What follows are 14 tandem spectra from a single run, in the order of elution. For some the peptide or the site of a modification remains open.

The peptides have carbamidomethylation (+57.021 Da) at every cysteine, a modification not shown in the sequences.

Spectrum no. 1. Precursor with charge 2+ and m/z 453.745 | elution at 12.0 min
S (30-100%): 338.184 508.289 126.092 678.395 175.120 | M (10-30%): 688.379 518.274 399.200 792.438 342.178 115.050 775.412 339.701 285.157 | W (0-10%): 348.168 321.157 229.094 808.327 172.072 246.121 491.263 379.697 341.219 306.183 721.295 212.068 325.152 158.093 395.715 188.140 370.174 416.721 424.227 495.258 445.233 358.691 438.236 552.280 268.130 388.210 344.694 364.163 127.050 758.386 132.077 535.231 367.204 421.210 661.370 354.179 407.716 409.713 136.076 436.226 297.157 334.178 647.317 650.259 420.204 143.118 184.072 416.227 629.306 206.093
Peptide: no reliable match
Some peaks fit a peptide that may have been co-isolated: VSADDMNR (2+, m/z 454.20): 175.12 [y1], 420.20 [y3], 535.23 [y4], 650.26 [y5], 721.30 [y6], 808.33 [y7]

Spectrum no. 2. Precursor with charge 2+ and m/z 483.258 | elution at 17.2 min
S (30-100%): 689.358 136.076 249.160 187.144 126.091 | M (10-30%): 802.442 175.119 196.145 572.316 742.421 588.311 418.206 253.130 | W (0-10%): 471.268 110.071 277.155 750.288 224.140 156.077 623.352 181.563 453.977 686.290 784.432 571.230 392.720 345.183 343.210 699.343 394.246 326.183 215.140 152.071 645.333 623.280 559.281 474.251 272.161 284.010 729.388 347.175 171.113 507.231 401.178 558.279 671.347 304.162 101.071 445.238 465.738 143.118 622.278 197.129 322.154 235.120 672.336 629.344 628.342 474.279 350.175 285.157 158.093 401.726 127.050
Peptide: YLTK(ac)NER
How sure: almost certain
Not ruled out: nothing close
PTMs: acetylation on K4 | Formula: C42H68N12O14 | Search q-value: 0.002
Peak annotations: 126.09 [immonium K(ac)-NH3], 136.08 [immonium Y], 143.12 [immonium K(ac)], 158.09 [y1-NH3], 175.12 [y1], 187.14 [internal LT-CO], 197.13 [internal LT-H2O], 215.14 [internal LT], 249.16 [a2], 272.16 [internal TK(ac)], 277.16 [b2], 285.16 [internal K(ac)N], 304.16 [y2], 345.18 [y5++], 392.72 [y6-H2O++], 401.18 [y3-NH3], 401.73 [y6++], 418.21 [y3], 474.25 [parent-H2O++], 588.31 [y4], 671.35 [y5-H2O], 672.34 [y5-NH3], 689.36 [y5], 784.43 [y6-H2O], 802.44 [y6]

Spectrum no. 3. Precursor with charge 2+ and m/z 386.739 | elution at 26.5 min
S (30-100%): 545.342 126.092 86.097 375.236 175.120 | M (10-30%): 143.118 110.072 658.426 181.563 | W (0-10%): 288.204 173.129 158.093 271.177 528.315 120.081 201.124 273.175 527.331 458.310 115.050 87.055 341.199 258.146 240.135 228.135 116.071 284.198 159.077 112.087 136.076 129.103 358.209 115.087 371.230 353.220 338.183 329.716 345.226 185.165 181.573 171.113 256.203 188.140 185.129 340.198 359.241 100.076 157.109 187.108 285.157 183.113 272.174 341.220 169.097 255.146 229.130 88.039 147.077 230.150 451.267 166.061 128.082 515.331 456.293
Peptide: GGIK(ac)SLR
How sure: more likely than not
Not ruled out: nothing close
Peak annotations: 86.10 [immonium L/I], 87.06 [a2], 112.09 [immonium R-NH3], 115.05 [b2], 126.09 [immonium K(ac)-NH3], 143.12 [immonium K(ac)], 157.11 [y1-H2O], 158.09 [y1-NH3], 171.11 [internal GI], 173.13 [internal SL-CO], 175.12 [y1], 183.11 [internal SL-H2O], 201.12 [internal SL], 228.14 [b3], 230.15 [internal K(ac)S-CO], 240.14 [internal K(ac)S-H2O], 256.20 [internal IK(ac)-CO], 258.15 [internal K(ac)S], 271.18 [y2-NH3], 273.18 [y4++], 284.20 [internal IK(ac)], 288.20 [y2], 329.72 [y5++], 341.22 [internal GIK(ac)], 353.22 [internal IK(ac)S-H2O], 358.21 [y3-NH3], 371.23 [internal IK(ac)S], 375.24 [y3], 527.33 [y4-H2O], 528.32 [y4-NH3], 545.34 [y4], 658.43 [y5]

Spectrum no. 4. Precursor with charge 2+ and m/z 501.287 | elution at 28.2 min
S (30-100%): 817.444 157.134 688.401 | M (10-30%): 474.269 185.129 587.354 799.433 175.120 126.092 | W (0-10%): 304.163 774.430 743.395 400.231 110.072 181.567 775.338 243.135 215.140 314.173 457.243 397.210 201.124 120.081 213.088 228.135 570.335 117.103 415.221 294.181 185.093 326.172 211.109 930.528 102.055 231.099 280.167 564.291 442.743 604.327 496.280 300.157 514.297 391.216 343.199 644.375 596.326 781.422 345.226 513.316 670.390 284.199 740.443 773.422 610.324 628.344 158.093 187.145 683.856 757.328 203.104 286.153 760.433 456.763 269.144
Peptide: AIETLK(ac)ER
How sure: almost certain
Not ruled out: nothing close
PTMs: acetylation on K6 | Formula: C43H76N12O15 | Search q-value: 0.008
Peak annotations: 102.06 [immonium E], 126.09 [immonium K(ac)-NH3], 157.13 [a2], 158.09 [y1-NH3], 175.12 [y1], 185.13 [b2], 187.15 [internal TL-CO], 203.10 [internal ET-CO], 213.09 [internal ET-H2O], 215.14 [internal TL], 231.10 [internal ET], 243.14 [internal IE], 284.20 [internal LK(ac)], 286.15 [y2-H2O], 294.18 [y4++], 300.16 [internal K(ac)E], 304.16 [y2], 314.17 [b3], 397.21 [b4-H2O], 415.22 [b4], 456.76 [y7-H2O++], 457.24 [y3-NH3], 474.27 [y3], 587.35 [y4], 670.39 [y5-H2O], 688.40 [y5], 799.43 [y6-H2O], 817.44 [y6], 930.53 [y7]

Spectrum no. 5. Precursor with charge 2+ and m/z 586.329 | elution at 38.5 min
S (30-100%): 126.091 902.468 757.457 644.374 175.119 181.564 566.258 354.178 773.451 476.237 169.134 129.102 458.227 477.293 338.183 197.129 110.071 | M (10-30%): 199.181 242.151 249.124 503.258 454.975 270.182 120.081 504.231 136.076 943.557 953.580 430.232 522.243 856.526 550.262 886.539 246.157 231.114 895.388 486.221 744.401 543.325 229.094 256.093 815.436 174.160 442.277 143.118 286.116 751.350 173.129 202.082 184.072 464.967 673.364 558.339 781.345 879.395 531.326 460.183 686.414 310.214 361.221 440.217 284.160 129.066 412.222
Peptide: NNGLSK(ac)ELVR
How sure: more likely than not
Not ruled out: nothing close
Peak annotations: 126.09 [immonium K(ac)-NH3], 143.12 [immonium K(ac)], 175.12 [y1], 229.09 [b2], 286.12 [b3], 686.41 [y5], 773.45 [y6], 886.54 [y7], 943.56 [y8]

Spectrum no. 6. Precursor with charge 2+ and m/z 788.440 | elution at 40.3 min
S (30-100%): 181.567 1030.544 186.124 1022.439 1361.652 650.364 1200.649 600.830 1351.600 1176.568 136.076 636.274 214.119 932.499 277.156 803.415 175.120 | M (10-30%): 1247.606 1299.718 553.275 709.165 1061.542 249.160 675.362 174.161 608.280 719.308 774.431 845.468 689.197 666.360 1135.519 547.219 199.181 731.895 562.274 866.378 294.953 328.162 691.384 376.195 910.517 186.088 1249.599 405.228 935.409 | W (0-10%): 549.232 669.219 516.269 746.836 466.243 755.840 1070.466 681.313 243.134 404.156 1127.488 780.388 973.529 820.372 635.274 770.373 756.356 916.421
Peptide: unassigned

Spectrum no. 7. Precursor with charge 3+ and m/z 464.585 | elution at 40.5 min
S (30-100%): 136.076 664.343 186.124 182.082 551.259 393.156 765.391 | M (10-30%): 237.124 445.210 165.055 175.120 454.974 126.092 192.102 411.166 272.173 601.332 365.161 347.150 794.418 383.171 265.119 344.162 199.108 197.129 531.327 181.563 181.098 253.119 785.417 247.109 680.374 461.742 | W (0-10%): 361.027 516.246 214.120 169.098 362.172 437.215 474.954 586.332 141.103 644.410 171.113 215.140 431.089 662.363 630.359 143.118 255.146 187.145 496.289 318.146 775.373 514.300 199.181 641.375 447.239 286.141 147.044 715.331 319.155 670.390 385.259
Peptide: EINLHDDK(ac)LPR
How sure: more likely than not
Not ruled out: nothing close
Peak annotations: 126.09 [immonium K(ac)-NH3], 143.12 [immonium K(ac)], 175.12 [y1], 215.14 [a2], 255.15 [y2-NH3], 272.17 [y2], 385.26 [y3], 461.74 [y7++], 670.39 [y5], 785.42 [y6]

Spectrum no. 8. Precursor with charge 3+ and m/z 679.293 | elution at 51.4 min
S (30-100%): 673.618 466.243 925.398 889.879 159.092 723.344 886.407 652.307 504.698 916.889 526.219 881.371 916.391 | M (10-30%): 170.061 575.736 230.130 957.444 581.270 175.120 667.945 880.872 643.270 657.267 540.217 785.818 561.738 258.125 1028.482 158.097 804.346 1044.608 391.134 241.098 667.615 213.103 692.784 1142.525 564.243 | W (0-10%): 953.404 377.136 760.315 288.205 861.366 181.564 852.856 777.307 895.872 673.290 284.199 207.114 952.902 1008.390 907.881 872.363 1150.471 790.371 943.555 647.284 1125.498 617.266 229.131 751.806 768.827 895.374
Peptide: not identified

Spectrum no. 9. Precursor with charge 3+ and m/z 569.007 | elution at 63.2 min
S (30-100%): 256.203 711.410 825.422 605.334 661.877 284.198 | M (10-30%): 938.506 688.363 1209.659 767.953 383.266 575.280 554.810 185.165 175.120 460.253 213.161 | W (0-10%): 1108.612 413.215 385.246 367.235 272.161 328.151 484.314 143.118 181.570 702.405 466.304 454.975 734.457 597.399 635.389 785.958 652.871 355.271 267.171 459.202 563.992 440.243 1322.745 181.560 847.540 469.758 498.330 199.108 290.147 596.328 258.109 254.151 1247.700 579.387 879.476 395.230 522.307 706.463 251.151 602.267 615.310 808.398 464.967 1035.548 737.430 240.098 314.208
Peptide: no confident match

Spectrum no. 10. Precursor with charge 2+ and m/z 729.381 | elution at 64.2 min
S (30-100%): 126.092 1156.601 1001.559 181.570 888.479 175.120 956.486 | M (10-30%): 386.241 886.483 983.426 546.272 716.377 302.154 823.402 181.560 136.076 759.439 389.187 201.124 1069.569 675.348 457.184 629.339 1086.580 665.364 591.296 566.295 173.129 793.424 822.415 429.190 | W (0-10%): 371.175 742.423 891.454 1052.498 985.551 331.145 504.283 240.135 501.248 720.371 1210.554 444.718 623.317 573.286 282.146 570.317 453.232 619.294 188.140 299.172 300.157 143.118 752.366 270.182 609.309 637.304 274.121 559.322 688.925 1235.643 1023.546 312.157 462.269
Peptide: MK(ac)SIYQVYLDR
How sure: almost certain
Not ruled out: nothing close
PTMs: acetylation on K2 | Formula: C66H104N16O19S | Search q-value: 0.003
Peak annotations: 126.09 [immonium K(ac)-NH3], 136.08 [immonium Y], 143.12 [immonium K(ac)], 175.12 [y1], 302.15 [b2], 371.18 [b3-H2O], 389.19 [b3], 504.28 [internal IYQV], 566.30 [y4], 665.36 [y5], 720.37 [parent-H2O++], 793.42 [y6], 956.49 [y7], 1069.57 [y8], 1156.60 [y9]

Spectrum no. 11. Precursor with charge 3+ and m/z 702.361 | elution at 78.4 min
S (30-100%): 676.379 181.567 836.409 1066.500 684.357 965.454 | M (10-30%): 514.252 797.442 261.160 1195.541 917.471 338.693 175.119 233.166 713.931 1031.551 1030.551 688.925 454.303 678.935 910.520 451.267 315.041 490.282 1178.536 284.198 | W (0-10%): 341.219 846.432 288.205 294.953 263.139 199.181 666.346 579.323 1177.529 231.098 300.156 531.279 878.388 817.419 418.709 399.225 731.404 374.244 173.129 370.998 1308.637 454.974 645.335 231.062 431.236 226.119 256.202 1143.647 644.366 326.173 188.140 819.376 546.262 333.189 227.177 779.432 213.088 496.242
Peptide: not identified

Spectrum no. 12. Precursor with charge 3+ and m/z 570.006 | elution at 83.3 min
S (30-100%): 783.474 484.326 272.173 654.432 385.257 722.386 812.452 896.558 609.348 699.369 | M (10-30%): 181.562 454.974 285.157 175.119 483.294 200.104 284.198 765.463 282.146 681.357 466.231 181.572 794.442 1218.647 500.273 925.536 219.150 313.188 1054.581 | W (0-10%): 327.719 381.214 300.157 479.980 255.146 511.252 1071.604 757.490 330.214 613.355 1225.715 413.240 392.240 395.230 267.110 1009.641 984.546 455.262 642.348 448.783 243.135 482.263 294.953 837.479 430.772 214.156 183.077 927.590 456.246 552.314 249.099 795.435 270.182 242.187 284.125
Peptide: no peptide assigned

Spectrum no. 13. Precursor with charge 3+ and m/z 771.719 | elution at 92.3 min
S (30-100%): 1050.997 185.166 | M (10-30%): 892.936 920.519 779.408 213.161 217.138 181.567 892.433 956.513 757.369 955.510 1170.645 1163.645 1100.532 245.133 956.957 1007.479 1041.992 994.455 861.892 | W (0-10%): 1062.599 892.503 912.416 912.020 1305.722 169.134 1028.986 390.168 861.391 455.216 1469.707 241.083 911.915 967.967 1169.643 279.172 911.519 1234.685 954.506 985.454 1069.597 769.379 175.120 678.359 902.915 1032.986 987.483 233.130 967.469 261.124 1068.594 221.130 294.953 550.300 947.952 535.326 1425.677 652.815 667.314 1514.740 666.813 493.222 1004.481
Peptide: none found

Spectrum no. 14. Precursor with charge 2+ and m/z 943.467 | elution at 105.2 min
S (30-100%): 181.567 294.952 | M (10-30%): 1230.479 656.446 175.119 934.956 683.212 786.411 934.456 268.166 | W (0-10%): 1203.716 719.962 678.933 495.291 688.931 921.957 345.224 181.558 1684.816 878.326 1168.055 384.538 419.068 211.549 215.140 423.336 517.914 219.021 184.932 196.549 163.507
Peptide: unknown

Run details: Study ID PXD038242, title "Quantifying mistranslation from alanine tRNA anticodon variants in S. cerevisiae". The sample was sourced from Saccharomyces cerevisiae. Conditions of this sample: material: cells; medium: medium lacking leucine and uracil. Protease for the digest: trypsin. Acquisition details: instrument Orbitrap Eclipse, fragmentation HCD.